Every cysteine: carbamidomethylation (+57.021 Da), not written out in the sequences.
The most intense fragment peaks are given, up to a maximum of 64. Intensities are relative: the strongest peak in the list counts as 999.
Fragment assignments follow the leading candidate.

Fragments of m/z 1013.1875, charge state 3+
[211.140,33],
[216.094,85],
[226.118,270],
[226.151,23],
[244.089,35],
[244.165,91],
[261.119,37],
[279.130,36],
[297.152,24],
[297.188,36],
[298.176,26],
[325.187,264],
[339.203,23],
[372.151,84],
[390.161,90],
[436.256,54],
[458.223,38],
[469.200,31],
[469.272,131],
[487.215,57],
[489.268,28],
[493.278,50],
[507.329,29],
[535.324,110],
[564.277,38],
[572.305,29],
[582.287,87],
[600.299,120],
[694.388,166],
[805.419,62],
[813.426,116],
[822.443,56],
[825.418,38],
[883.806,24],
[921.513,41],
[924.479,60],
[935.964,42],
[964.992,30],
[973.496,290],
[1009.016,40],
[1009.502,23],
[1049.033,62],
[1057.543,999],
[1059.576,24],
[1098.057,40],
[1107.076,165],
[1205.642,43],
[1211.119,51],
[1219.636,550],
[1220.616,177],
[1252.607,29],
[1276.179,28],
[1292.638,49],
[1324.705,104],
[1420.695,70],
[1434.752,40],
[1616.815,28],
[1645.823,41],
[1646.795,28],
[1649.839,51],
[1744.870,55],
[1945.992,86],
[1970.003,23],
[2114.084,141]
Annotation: 244.165 y2 +PK; 469.272 y4 +PQ; 694.388 y6 +PQ; 822.443 y7 +Q; 921.513 y8 +V; 1205.642 y10 +FH; 1434.752 y12 +TQ; 1649.839 y14 +SQ; 1945.992 y17 +PAQ; 973.496 y17²⁺; 1009.016 y18²⁺ +A; 2114.084 y19 +P; 1057.543 y19²⁺; 1107.076 y20²⁺ +V; 1219.636 y22²⁺ +PQ; 1276.179 y23²⁺ +L; 1324.705 y24²⁺ +P; 390.161 b4; 487.215 b5 +P; 600.299 b6 +L; 825.418 b8 +PQ; 924.479 b9 +V; 805.419 y7-NH3; 964.992 y17-NH3²⁺; 1049.033 y19-NH3²⁺; 1211.119 y22-NH3²⁺; 372.151 b4-H2O; 469.200 b5-H2O; 582.287 b6-H2O; 572.305 a6; 226.118 int QP; 325.187 int PQV; 339.203 int QPL; 436.256 int QPLP; 493.278 int PQVPA; 535.324 int PLPQV
Likeliest peptide: SSSQPLPQVPAPAQSQTQFHVQPQPQPK
Match confidence: 99%
Molecular formula: C134H209N39O42
Calculated mass: 3036.5417 Da
Explained intensity: 79%
Protein match: Zyxin (ZYX, Q15942)
Residues: 204-231
Neutral mass: 3036.541 Da

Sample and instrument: The sample analysed here came from Homo sapiens. Conditions of this sample: strain: HCA2-hTert; material: primary fibroblasts; genotype: ATG7 knockout; treatment: heavy SILAC labeling (13C6 Arg, 13C6 Lys); time: 4 days of labeling; medium: SILAC MEM with 15% dialyzed FBS; setting: confluent quiescent culture. Peptide fragmentation: HCD.